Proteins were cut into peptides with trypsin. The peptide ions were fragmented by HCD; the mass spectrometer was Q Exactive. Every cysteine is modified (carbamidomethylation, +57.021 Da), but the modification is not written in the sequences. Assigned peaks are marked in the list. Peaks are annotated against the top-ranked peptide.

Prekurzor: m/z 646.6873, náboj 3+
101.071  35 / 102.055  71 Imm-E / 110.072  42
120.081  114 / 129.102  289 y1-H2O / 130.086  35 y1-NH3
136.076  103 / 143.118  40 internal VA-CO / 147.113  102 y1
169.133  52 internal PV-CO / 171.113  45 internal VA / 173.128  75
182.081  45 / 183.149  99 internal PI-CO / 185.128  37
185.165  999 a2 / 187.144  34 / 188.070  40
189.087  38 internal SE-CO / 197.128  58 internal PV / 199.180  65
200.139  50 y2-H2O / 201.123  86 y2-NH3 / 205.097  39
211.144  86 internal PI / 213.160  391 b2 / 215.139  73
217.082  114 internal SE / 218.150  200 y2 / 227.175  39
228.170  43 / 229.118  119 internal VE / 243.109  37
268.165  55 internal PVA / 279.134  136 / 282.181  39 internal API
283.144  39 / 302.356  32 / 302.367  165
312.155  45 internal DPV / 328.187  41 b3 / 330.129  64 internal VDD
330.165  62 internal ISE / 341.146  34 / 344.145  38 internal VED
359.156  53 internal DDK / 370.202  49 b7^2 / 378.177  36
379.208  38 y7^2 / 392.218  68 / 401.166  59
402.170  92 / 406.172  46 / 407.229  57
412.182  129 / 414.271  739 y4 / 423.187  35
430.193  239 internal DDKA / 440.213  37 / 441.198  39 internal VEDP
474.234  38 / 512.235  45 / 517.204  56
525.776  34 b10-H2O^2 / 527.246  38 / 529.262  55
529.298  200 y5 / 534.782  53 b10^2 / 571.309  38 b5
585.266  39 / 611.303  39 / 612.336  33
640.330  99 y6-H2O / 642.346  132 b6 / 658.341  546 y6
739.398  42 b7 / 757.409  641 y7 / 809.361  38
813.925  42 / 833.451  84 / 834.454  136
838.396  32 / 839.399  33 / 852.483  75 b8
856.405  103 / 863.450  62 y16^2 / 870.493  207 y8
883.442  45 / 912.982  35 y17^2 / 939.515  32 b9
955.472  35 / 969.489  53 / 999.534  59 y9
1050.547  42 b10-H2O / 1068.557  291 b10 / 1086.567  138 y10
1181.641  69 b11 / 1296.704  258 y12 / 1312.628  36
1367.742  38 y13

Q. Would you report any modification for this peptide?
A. No modification to report.

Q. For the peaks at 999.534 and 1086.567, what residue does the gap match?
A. Spacing 87.033 -> serine (S), residue mass 87.032.

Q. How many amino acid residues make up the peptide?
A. A total of 18 residues.

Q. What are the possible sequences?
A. IVDDKAPISELVEDPVAK - 0.99

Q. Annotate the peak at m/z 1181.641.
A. m/z 1181.641: b11, the first 11 residues (IVDDKAPISEL), charge 1+.

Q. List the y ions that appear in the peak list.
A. y1, y2, y4, y5, y6, y7, y8, y9, y10, y12, y13, y16 and y17.

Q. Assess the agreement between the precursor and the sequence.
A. The expected m/z is 646.6859, making the error +2.2 ppm.

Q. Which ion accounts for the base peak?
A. That peak, m/z 185.165, is a2: the first 2 residues (IV), charge 1+, minus CO.